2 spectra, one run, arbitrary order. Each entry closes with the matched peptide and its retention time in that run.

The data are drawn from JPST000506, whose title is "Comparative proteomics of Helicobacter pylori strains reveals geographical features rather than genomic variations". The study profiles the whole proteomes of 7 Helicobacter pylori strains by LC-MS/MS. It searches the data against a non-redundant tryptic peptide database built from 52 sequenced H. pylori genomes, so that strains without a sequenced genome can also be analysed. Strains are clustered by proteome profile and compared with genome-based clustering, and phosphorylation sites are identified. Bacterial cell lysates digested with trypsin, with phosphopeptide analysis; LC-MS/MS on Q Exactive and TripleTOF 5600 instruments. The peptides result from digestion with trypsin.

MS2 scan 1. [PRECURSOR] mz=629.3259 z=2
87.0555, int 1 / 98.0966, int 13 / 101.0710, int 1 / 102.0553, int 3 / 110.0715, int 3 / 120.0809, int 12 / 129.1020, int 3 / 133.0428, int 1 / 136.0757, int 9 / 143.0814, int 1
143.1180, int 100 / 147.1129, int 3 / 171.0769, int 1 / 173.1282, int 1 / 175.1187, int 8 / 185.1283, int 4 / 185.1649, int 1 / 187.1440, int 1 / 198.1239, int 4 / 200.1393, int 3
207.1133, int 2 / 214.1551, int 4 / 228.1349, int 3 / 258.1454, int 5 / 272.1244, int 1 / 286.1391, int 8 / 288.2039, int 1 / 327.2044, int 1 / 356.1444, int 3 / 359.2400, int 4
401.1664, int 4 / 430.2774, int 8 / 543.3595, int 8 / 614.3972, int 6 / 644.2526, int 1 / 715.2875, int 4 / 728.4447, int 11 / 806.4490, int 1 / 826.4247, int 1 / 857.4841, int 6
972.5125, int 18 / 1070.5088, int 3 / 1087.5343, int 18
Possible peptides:
* [Carbamidomethyl]-IDDENALAAIR (high, 85%)
Annotated peaks:
87.0555, int 1 imm. N / 98.0966, int 13 n/a / 101.0710, int 1 n/a / 102.0553, int 3 imm. E / 110.0715, int 3 n/a / 120.0809, int 12 n/a / 129.1020, int 3 n/a / 133.0428, int 1 n/a / 136.0757, int 9 n/a / 143.0814, int 1 AA internal
143.1180, int 100 a1 / 147.1129, int 3 n/a / 171.0769, int 1 n/a / 173.1282, int 1 n/a / 175.1187, int 8 y1 / 185.1283, int 4 AL internal / 185.1649, int 1 n/a / 187.1440, int 1 n/a / 198.1239, int 4 n/a / 200.1393, int 3 n/a
207.1133, int 2 n/a / 214.1551, int 4 n/a / 228.1349, int 3 n/a / 258.1454, int 5 a2 / 272.1244, int 1 n/a / 286.1391, int 8 b2 / 288.2039, int 1 y2 / 327.2044, int 1 ALAA internal / 356.1444, int 3 n/a / 359.2400, int 4 y3
401.1664, int 4 b3 / 430.2774, int 8 y4 / 543.3595, int 8 y5 / 614.3972, int 6 y6 / 644.2526, int 1 b5 / 715.2875, int 4 b6 / 728.4447, int 11 y7 / 806.4490, int 1 n/a / 826.4247, int 1 n/a / 857.4841, int 6 y8
972.5125, int 18 y9 / 1070.5088, int 3 y10-NH3 / 1087.5343, int 18 y10
RT (min): 35.6

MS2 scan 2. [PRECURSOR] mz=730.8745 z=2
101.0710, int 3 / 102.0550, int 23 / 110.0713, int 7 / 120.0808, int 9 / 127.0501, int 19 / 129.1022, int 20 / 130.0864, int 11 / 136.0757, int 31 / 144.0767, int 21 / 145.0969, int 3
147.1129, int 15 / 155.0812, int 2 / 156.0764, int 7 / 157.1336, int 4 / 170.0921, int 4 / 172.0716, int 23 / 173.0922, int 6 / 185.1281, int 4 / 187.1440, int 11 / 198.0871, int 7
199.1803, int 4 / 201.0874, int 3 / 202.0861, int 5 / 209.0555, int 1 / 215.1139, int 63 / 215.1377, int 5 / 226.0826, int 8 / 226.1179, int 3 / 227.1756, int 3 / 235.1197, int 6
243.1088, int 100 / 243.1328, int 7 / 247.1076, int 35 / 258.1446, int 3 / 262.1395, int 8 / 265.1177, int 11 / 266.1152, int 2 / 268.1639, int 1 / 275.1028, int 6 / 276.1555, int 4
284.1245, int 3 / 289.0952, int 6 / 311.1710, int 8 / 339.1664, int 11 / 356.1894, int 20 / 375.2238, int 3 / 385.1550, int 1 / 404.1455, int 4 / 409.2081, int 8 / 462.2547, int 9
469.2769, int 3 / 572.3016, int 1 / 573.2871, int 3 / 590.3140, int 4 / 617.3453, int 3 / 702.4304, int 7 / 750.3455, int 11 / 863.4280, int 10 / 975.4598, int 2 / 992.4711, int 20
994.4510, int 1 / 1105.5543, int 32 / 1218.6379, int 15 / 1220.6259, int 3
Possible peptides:
* [Carbamidomethyl]-NAIIELC[Carbamidomethyl]QSVEK (high, 85%)
Annotated peaks:
101.0710, int 3 imm. Q / 102.0550, int 23 imm. E / 110.0713, int 7 n/a / 120.0808, int 9 n/a / 127.0501, int 19 n/a / 129.1022, int 20 y1-H2O / 130.0864, int 11 y1-NH3 / 136.0757, int 31 n/a / 144.0767, int 21 a1 / 145.0969, int 3 n/a
147.1129, int 15 y1 / 155.0812, int 2 n/a / 156.0764, int 7 n/a / 157.1336, int 4 AI-CO internal / 170.0921, int 4 n/a / 172.0716, int 23 b1 / 173.0922, int 6 n/a / 185.1281, int 4 AI internal / 187.1440, int 11 n/a / 198.0871, int 7 n/a
199.1803, int 4 II-CO internal / 201.0874, int 3 n/a / 202.0861, int 5 n/a / 209.0555, int 1 n/a / 215.1139, int 63 a2 / 215.1377, int 5 IE-CO internal / 226.0826, int 8 b2-NH3 / 226.1179, int 3 n/a / 227.1756, int 3 II internal / 235.1197, int 6 n/a
243.1088, int 100 b2 / 243.1328, int 7 IE internal / 247.1076, int 35 n/a / 258.1446, int 3 y2-H2O / 262.1395, int 8 n/a / 265.1177, int 11 n/a / 266.1152, int 2 n/a / 268.1639, int 1 n/a / 275.1028, int 6 n/a / 276.1555, int 4 y2
284.1245, int 3 n/a / 289.0952, int 6 C[Carbamidomethyl]Q internal / 311.1710, int 8 n/a / 339.1664, int 11 b3-NH3 / 356.1894, int 20 b3 / 375.2238, int 3 y3 / 385.1550, int 1 n/a / 404.1455, int 4 n/a / 409.2081, int 8 n/a / 462.2547, int 9 y4
469.2769, int 3 b4 / 572.3016, int 1 y5-H2O / 573.2871, int 3 y5-NH3 / 590.3140, int 4 y5 / 617.3453, int 3 n/a / 702.4304, int 7 n/a / 750.3455, int 11 y6 / 863.4280, int 10 y7 / 975.4598, int 2 n/a / 992.4711, int 20 y8
994.4510, int 1 n/a / 1105.5543, int 32 y9 / 1218.6379, int 15 y10 / 1220.6259, int 3 n/a
RT (min): 97.5